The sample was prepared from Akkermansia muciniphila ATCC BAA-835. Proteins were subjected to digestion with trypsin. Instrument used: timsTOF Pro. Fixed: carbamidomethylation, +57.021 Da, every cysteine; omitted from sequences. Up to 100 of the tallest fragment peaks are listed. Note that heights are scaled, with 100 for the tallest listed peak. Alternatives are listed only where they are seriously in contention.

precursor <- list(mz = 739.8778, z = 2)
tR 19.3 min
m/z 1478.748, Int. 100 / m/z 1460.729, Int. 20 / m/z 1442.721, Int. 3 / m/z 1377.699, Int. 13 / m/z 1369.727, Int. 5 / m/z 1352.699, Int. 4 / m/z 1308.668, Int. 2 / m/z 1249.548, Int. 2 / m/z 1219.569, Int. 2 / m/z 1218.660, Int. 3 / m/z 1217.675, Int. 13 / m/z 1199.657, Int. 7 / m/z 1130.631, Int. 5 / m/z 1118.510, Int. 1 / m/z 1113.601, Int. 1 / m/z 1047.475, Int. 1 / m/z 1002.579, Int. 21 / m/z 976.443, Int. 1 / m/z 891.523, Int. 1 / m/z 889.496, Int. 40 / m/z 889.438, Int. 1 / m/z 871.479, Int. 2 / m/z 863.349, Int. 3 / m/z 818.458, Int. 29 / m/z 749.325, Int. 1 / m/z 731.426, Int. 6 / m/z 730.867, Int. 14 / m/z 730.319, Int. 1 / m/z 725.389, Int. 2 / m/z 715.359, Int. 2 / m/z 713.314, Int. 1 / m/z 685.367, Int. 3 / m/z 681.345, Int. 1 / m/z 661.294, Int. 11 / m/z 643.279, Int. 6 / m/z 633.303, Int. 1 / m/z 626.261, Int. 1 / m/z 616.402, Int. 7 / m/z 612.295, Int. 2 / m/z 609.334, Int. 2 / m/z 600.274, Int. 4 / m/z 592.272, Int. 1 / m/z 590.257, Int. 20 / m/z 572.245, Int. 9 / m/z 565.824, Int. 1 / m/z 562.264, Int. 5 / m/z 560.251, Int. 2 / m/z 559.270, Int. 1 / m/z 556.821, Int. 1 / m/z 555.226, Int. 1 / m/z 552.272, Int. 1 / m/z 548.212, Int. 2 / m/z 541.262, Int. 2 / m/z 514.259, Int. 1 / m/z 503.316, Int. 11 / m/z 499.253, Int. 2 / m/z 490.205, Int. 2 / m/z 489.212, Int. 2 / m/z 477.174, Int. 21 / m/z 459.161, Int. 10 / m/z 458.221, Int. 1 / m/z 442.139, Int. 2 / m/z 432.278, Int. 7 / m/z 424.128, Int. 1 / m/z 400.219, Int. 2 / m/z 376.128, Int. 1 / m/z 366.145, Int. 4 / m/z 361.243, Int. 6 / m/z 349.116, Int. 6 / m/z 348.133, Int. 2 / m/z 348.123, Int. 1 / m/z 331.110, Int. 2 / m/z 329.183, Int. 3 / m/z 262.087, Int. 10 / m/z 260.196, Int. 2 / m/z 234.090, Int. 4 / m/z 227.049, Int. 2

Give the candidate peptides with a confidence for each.
TCSQLASDIAATLK
Reliability: 99%

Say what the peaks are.
- y2, 260.196
- y3, 361.243
- y4, 432.278
- y5, 503.316
- y6, 616.402
- y7, 731.426
- y8, 818.458
- y9, 889.496
- y10, 1002.579
- y11, 1130.631
- y11^2, 565.824
- y12, 1217.675
- y12^2, 609.334
- y13, 1377.699
- b2, 262.087
- b3, 349.116
- b4, 477.174
- b5, 590.257
- b6, 661.294
- b8, 863.349
- b9, 976.443
- b10, 1047.475
- b11, 1118.510
- y9-H2O, 871.479
- y11-NH3, 1113.601
- y11-H2O^2, 556.821
- y12-H2O, 1199.657
- b4-H2O, 459.161
- b5-H2O, 572.245
- b6-H2O, 643.279
- b7-H2O, 730.319
- a2, 234.090
- a5, 562.264
- a6, 633.303
- prec-H2O^2, 730.867
- prec, 1478.748
- internal-SQL, 329.183
- internal-CSQ, 376.128
- internal-SQLA, 400.219
- internal-CSQL, 489.212

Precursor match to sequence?
Theoretical m/z = 739.8796, thus error = -2.4 ppm.

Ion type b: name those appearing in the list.
b2, b3, b4, b5, b6, b8, b9, b10 and b11.

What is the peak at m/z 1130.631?
That's y11 at m/z 1130.631, in other words the last 11 residues (QLASDIAATLK), charge 1+.

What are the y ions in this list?
y2, y3, y4, y5, y6, y7, y8, y9, y10, y11, y12 and y13.